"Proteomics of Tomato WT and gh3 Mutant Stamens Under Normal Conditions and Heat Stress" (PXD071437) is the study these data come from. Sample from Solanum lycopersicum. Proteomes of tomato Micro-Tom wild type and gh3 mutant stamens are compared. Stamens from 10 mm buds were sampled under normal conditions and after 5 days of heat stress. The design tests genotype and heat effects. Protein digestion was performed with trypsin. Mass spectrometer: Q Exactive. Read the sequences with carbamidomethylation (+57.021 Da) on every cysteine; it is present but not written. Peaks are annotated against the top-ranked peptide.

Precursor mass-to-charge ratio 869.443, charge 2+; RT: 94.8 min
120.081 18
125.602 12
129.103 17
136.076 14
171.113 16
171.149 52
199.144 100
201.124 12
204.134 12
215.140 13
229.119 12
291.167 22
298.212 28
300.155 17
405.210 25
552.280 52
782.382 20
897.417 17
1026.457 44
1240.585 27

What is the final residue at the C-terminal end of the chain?
That is lysine (K).

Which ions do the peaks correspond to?
y(2) (204.134) | y(3) (291.167) | y(4) (405.210) | y(5) (552.280) | y(7) (782.382) | y(8) (897.417) | y(9) (1026.457) | y(11) (1240.585) | b(2) (199.144) | b(3) (298.212) | y(1)-H2O (129.103) | a(2) (171.149) | int(VA) (171.113) | int(TL) (215.140) | int(VAE) (300.155) | F immonium (120.081)

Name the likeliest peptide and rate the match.
VVVAETLEDMVFNSGK
Conf.: 99%

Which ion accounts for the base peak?
m/z: 199.144 | Ion: b(2) | Description: the first 2 residues (VV), charge 1+